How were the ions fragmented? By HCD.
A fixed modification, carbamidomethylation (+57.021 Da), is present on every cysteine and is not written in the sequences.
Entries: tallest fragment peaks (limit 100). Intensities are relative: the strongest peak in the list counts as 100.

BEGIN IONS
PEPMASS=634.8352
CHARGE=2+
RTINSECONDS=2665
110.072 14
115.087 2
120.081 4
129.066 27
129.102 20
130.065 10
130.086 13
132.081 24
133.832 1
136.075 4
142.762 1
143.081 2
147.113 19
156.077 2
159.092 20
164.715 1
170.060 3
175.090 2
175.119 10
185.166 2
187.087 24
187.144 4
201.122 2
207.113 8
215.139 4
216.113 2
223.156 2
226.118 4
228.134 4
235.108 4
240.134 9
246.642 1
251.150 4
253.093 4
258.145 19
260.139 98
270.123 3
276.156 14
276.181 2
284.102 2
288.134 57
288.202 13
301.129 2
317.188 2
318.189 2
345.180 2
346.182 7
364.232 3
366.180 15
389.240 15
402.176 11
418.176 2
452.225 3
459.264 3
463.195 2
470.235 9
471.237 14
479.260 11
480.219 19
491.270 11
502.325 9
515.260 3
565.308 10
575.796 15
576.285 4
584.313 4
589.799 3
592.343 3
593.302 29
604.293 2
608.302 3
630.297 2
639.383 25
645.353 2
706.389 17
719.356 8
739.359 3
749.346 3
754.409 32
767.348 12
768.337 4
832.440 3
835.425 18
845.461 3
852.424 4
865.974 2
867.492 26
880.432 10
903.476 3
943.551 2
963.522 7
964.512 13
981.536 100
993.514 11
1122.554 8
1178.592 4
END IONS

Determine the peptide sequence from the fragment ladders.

Converting the precursor at m/z 634.8352 (2+) to neutral mass gives 1267.656 Da.

For the y series, read from the C-terminus and start from water plus a proton (19.018):
y1 147.113: +128.095 = K
y2 276.156: +129.043 = E
y3 389.240: +113.084 = L/I
y4 502.325: +113.085 = L/I
y5 639.383: +137.058 = H
y6 754.409: +115.026 = D
y7 867.492: +113.083 = L/I
y8 981.536: +114.044 = N
MH+ exceeds the last y ion by 287.13, corresponding to a gap that fits M + R, or T + W (order open)

b ladder as read from the N-terminus, with a proton (1.007) as the base:
b2 288.134: +287.127 = a gap that fits M + R, or T + W (order open)
b3 402.176: +114.042 = N
b4 515.260: +113.084 = L/I
b6 767.348: +252.088 = a gap that fits D + H (order open)
b7 880.432: +113.084 = L/I
b8 993.514: +113.082 = L/I
b9 1122.554: +129.040 = E
Remaining mass between the last b ion and MH+ - H2O: 128.10 = K

What the steps support is [287.127 Da]NLDHLLEK; they leave the rest open. L = Leu or Ile.

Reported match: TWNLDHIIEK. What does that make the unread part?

TW accounts for the 287.127 gap (calc. 287.127).
Total: 1267.656 Da calculated, 1267.656 Da from the precursor.

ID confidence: 99%
Interpreted peaks:
110.072 → imm H
129.102 → y1-H2O
130.086 → y1-NH3
147.113 → y1
159.092 → imm W
223.156 → internal-HI-CO
228.134 → internal-NL
251.150 → internal-HI
253.093 → internal-DH
258.145 → y2-H2O
260.139 → a2
270.123 → b2-H2O
276.156 → y2
288.134 → b2
301.129 → internal-WN
364.232 → internal-HII
366.180 → internal-LDH
389.240 → y3
402.176 → b3
479.260 → internal-LDHI
480.219 → internal-NLDH
491.270 → y8²⁺
502.325 → y4
515.260 → b4
575.796 → y9-NH3²⁺
584.313 → y9²⁺
639.383 → y5
749.346 → b6-H2O
754.409 → y6
767.348 → b6
867.492 → y7
880.432 → b7
963.522 → y8-H2O
964.512 → y8-NH3
981.536 → y8
993.514 → b8
1122.554 → b9